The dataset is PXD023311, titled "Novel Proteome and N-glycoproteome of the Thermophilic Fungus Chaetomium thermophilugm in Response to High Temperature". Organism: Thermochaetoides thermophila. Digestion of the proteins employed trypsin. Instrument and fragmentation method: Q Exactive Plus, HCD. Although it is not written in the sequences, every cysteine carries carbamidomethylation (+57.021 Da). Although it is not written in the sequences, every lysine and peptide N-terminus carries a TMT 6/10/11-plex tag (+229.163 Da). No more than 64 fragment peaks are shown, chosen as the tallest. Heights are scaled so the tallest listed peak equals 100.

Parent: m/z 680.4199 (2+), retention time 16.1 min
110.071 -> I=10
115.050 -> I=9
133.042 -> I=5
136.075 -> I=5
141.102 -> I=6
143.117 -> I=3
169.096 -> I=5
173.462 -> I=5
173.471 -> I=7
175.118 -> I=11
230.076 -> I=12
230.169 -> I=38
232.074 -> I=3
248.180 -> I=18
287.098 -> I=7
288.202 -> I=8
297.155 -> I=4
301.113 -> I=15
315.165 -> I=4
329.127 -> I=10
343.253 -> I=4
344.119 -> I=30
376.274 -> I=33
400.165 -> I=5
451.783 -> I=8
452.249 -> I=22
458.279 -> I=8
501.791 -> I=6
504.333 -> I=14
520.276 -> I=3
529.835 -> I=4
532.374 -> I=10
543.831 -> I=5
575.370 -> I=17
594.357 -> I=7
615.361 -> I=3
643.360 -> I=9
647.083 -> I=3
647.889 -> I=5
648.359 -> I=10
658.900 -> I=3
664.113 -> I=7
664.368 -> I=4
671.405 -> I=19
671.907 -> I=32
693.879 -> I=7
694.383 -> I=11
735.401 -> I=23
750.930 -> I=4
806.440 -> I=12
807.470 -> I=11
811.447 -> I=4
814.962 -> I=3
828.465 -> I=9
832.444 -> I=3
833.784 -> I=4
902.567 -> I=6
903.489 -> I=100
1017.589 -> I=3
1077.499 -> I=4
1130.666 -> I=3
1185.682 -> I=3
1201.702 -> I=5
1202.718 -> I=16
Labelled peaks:
| m/z | ion |
|---|---|
| 376.274 | y1 |
| 532.374 | y2 |
| 902.567 | y6 |
| 451.783 | y6^2+ |
| 1017.589 | y7 |
| 343.253 | b1 |
| 458.279 | b2 |
| 828.465 | b6 |
| 671.907 | prec-NH3^2+ |
| 230.169 | tag ion |
Leading candidate: LDLAADRK, 85%
Molecular formula: C54[13C]8H108N14[15N]2O17
Precursor mass error: -2.6 ppm
Matched intensity: 22%
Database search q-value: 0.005
Source protein: Ras-like protein (CTHT_0039070, G0S3W0)
Species: Chaetomium thermophilum
Measured neutral mass: 1358.825 Da
Residues whose order the peaks leave open: L3-D6